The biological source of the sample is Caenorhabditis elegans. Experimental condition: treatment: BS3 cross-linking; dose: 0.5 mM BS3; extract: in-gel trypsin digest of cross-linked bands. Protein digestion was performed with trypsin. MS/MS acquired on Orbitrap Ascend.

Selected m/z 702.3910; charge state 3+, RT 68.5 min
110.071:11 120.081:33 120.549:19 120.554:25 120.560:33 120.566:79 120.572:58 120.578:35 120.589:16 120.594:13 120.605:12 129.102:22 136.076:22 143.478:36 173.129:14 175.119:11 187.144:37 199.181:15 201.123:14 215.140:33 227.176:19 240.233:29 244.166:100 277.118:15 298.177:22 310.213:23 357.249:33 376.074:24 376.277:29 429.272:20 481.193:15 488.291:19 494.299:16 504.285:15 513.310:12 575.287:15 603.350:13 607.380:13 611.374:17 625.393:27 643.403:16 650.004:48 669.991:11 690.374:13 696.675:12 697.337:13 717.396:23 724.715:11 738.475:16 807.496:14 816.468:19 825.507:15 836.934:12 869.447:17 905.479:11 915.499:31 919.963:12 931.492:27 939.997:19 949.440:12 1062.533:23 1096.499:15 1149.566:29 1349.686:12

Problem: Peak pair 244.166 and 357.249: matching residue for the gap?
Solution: The gap comes to 113.083. The residue that fits is leucine or isoleucine (L/I), residue mass 113.084.

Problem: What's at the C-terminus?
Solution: The residue is lysine (K).

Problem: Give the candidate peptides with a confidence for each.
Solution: LTITTILSLSMDVNVM[Oxidation]LPK - 0.99

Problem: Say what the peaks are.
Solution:
| m/z | ion |
|---|---|
| 244.166 | y2+ |
| 357.249 | y3+ |
| 504.285 | y4+ |
| 603.350 | y5+ |
| 717.396 | y6+ |
| 816.468 | y7+ |
| 931.492 | y8+ |
| 1062.533 | y9+ |
| 1149.566 | y10+ |
| 575.287 | y10++ |
| 1349.686 | y12+ |
| 215.140 | b2+ |
| 429.272 | b4+ |
| 643.403 | b6+ |
| 129.102 | y1-H2O+ |
| 310.213 | b3-H2O+ |
| 625.393 | b6-H2O+ |
| 738.475 | b7-H2O+ |
| 825.507 | b8-H2O+ |
| 187.144 | a2+ |

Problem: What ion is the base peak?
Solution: Ion: y2+. m/z: 244.166. Corresponds to the last 2 residues (PK), charge 1+.

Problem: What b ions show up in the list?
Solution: b2, b4 and b6.

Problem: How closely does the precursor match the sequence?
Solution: The mass error is -0.6 ppm, as the calculated m/z is 702.3914.

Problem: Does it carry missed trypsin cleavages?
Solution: No.